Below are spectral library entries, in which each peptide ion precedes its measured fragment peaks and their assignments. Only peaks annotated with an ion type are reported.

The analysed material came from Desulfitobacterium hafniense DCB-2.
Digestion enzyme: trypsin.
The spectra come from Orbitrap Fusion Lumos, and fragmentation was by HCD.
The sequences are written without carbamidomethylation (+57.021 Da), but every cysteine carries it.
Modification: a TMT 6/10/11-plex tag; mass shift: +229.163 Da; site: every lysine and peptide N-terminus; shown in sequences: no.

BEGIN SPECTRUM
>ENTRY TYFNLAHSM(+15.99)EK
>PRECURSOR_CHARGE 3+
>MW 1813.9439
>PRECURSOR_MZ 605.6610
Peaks
110.072:999 (immonium H) / 120.081:118 (immonium F)
136.076:71 (immonium Y) / 225.099:64 (internal HS)
230.171:444 (tag ion) / 331.220:65 (b1)
376.278:331 (y1) / 494.284:216 (b2)
505.322:126 (y2) / 588.359:165 (y3-CH4SO)
613.358:52 (a3) / 641.353:203 (b3)
675.391:391 (y4-CH4SO) / 739.391:69 (y4)
755.396:651 (b4) / 812.451:125 (y5-CH4SO)
840.486:100 (a5) / 841.489:108 (a5 isotope)
868.481:264 (b5) / 939.518:233 (b6)
END SPECTRUM
ID confidence: very high

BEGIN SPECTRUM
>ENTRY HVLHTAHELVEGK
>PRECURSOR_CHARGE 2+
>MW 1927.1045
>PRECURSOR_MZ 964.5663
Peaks
110.072:181 (immonium H) / 230.172:933 (tag ion)
339.237:160 (a1) / 367.232:999 (b1)
376.278:186 (y1) / 433.300:375 (y2)
438.306:214 (a2) / 466.302:778 (b2)
562.344:155 (y3) / 579.386:544 (b3)
661.414:288 (y4) / 716.446:305 (b4)
903.541:396 (y6) / 1212.683:222 (y9)
END SPECTRUM
ID confidence: very high

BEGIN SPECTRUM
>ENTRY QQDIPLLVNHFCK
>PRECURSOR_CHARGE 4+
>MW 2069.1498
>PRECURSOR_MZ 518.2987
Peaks
110.072:192 (immonium H) / 183.150:198 (internal IP-CO)
211.145:228 (internal IP) / 227.176:55 (internal LL)
230.171:181 (tag ion) / 252.110:73 (internal NH)
324.230:142 (internal IPL) / 358.231:134 (b1)
376.278:170 (y1) / 410.722:78 (y4^2)
423.298:45 (internal PLLV) / 467.744:101 (y5^2)
486.290:157 (b2) / 536.309:291 (y2)
573.823:47 (y7^2) / 601.317:999 (b3)
630.363:56 (y8^2) / 678.889:62 (y9^2)
679.391:76 (y9^2 isotope) / 683.378:325 (y3)
714.401:111 (b4) / 820.439:120 (y4)
934.480:133 (y5) / 1033.549:54 (y6)
END SPECTRUM
ID confidence: very high